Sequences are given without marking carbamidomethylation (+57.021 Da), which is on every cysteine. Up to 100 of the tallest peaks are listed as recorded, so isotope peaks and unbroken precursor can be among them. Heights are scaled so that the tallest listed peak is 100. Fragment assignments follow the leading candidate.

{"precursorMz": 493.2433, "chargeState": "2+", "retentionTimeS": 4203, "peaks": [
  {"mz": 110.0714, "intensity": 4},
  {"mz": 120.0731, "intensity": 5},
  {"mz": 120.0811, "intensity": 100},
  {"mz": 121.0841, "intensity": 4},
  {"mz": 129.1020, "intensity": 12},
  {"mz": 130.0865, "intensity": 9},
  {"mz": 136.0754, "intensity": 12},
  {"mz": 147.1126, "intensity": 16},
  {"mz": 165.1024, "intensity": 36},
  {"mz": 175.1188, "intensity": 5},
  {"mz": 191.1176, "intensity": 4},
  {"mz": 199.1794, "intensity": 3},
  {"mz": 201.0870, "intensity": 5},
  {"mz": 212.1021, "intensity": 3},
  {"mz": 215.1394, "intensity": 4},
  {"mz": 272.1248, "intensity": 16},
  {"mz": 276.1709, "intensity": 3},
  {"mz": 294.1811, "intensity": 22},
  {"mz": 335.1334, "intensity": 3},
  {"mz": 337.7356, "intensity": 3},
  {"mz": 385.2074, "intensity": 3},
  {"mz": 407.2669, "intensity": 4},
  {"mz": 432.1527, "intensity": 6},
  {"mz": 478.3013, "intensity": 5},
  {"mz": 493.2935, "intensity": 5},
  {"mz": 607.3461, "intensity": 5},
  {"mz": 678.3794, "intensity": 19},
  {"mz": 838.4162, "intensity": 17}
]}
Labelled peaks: 147.1126 -> y(1) +K; 294.1811 -> y(2) +F; 407.2669 -> y(3) +L; 478.3013 -> y(4) +A; 607.3461 -> y(5) +E; 678.3794 -> y(6) +A; 838.4162 -> y(7) +C; 129.1020 -> y(1)-H2O; 130.0865 -> y(1)-NH3; 276.1709 -> y(2)-H2O; 201.0870 -> AE internal; 272.1248 -> AEA internal; 385.2074 -> AEAL internal; 432.1527 -> CAEA internal; 120.0811 -> imm F; 121.0841 -> imm F M+1
Ranked matches:
1. FCAEALFK [99%]
PTMs: only the fixed ones
Monoisotopic mass: 984.4739 Da
Precursor error: -1.9 ppm
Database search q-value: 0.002
Precursor neutral mass: 984.472 Da
Specificity: one end was not made by the enzyme
Stretches of unproven order: none

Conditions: Organism of origin: Solanum lycopersicum. The sample: strain: Micro-Tom; material: stamens from 10 mm floral buds. Cleavage enzyme: trypsin. Mass spectrometer: Q Exactive.